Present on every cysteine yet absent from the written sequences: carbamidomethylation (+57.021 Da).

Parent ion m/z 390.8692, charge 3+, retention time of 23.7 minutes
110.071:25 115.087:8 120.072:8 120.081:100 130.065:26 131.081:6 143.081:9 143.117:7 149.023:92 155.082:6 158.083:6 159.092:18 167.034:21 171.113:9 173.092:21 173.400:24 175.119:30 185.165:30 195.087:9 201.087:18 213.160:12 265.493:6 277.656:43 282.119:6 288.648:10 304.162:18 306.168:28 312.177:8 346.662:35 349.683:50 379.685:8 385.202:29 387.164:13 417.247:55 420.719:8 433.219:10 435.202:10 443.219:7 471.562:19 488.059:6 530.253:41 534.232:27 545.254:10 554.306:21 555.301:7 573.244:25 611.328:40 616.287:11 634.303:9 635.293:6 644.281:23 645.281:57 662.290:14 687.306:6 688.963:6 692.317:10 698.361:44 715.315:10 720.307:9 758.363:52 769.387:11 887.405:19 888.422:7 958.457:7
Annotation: y1 +R (175.119), y2 +H (312.177), y3 +M (443.219), y4 +S (530.253), y5 +D (645.281), y6 +L (758.363), y6^2+ (379.685), y7 +E (887.405), b2 +IV (213.160), y7-H2O^2+ (435.202), a2 (185.165), Imm-H (110.071)
Leading candidate: IVAELDSMHR
Probability correct: 99%
Modified residues: none
Elemental formula: C49H83N15O16S
Intensity explained: 23%
Bond coverage: 8 of 9
Protein match: Ribonuclease D (rnd, A0A0D8FRB8)
Protein's organism: Ferrimicrobium acidiphilum
Measured neutral mass: 1169.586 Da

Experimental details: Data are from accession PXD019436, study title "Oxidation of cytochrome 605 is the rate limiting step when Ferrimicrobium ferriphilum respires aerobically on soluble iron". The sample is from Ferrimicrobium acidiphilum DSM 19497. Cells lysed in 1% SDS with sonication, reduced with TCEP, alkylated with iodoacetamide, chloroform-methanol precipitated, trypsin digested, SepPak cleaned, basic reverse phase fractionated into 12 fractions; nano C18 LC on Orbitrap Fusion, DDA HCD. Cleavage enzyme: trypsin. The fragmentation method was HCD, and the measurements were made on Orbitrap Fusion.